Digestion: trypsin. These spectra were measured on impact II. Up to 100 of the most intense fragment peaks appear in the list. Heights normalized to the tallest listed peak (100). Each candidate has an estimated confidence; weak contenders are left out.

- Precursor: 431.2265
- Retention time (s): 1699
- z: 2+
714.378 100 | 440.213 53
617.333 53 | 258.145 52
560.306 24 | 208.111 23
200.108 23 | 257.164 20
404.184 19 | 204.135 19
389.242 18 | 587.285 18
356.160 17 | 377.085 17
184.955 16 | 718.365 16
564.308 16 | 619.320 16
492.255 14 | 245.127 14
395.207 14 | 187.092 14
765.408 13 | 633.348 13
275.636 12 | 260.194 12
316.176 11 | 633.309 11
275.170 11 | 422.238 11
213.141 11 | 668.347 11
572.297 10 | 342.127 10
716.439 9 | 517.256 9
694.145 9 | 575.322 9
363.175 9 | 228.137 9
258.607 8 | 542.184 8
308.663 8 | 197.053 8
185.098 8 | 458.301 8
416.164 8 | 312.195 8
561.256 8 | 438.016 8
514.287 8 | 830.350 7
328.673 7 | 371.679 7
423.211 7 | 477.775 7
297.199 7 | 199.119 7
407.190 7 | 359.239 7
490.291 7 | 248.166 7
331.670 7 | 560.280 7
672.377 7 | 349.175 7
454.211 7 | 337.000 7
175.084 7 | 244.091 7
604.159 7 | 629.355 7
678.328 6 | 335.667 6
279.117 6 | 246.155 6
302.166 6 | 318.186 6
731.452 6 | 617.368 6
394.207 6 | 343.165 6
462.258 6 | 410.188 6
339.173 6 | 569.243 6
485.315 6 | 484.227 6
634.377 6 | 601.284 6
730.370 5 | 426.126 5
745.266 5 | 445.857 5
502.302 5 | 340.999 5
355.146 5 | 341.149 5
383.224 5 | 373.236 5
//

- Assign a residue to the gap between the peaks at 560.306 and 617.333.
  Gap 57.027: glycine (G), residue mass 57.021.

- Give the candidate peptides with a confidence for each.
  FPGGLDQK - 95%

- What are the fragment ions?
  y2 +QK (275.170), y5 +GLD (560.306), y6 +G (617.333), y7 +P (714.378), b2 +FP (245.127), b6 (587.285), y2-H2O (257.164), y2-NH3 (258.145), y7-NH3 2+ (349.175), internal GGL (228.137), internal GGLD (343.165), internal PGGLD (440.213)

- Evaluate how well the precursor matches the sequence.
  The calculated m/z equals 431.2269; accordingly, the error equals -0.9 ppm.